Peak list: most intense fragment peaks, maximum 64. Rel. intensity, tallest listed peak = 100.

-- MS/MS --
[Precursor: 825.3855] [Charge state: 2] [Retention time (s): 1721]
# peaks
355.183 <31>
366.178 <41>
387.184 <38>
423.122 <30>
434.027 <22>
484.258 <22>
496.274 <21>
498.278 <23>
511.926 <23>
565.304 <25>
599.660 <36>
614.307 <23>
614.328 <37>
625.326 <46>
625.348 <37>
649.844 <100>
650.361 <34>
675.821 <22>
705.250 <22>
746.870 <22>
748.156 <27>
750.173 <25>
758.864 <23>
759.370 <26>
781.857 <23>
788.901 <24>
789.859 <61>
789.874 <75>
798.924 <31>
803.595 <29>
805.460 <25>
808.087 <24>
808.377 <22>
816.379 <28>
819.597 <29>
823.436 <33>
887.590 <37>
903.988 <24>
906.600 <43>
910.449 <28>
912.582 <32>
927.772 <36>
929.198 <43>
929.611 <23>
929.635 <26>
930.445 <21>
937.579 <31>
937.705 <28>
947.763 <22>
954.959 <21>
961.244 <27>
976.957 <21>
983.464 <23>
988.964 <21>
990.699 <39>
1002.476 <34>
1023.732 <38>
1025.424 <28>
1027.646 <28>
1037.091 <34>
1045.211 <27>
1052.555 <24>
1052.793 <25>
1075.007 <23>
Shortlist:
1. APQGTGLGFRELACDD, 90%
Molecular formula: C69H108N20O25S; Calculated monoisotopic mass: 1648.7515 Da; Explained intensity: 20%; Cleavages seen: 5 of 15; Species: Mus musculus; Neutral mass: 1648.756 Da; Order taken from the database: P2-L7, G8-L12, C14-D15
Explained peaks:
423.12  y4+
484.26  b10-H2O++
614.33  b12++
625.33  b7+
649.84  b13++
758.86  b15++
759.37  b15++ isotope
789.86  y15++
816.38  precursor-H2O++
1025.42  y9+

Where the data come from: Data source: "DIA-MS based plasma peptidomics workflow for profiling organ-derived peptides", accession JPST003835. Sample: Mus musculus. Recorded for this sample: material: plasma; extract: endogenous peptide extract. Which protease was used? None; the peptides were measured undigested. Spectrometer: timsTOF HT.